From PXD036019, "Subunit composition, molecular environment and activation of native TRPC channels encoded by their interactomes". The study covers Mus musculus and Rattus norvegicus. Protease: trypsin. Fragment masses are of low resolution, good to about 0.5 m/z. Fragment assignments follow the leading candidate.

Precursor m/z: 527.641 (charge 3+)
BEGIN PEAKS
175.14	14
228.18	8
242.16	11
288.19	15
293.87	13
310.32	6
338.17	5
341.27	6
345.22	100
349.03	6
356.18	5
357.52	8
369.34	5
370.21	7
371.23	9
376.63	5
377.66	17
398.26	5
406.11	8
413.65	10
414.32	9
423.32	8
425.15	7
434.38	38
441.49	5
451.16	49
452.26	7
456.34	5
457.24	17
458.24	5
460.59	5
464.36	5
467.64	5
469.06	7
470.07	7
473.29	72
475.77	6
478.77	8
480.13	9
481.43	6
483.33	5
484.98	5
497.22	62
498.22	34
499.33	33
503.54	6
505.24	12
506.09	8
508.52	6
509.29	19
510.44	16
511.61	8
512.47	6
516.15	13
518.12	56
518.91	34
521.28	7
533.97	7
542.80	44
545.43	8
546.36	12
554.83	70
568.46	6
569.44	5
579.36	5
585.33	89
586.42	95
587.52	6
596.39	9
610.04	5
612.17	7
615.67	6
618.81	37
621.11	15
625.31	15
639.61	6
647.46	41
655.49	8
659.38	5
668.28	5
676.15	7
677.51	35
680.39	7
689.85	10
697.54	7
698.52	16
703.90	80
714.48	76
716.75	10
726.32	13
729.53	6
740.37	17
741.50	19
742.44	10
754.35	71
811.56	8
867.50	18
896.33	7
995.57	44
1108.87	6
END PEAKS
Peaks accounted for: 345.22 (y3) | 586.42 (y5) | 703.90 (b13^2+) | 714.48 (y6) | 473.29 (y4) | 754.35 (b7) | 554.83 (b10^2+) | 497.22 (b5) | 995.57 (b9) | 542.80 (y9^2+) | 647.46 (b12^2+) | 434.38 (b8^2+) | 618.81 (b11^2+) | 677.51 (y12^2+) | 741.50 (y13^2+) | 867.50 (b8) | 377.66 (b7^2+) | 288.19 (y2) | 625.31 (b6) | 621.11 (y11^2+) | 175.14 (y1) | 293.87 (y5^2+) | 414.32 (y7^2+) | 478.77 (y8^2+) | 228.18 (b2) | 587.52 (y5 isotope) | 341.27 (b3) | 398.26 (b4)
Possible sequences:
  VQLGVQELQLQGLR (secure, 99%)
Modifications: none
Chemical formula: C69H121N21O21
Calculated mass: 1579.9046 Da
Bond coverage: 13 of 13
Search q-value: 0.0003
Protein's organism: Rattus norvegicus
Observed mass: 1579.901 Da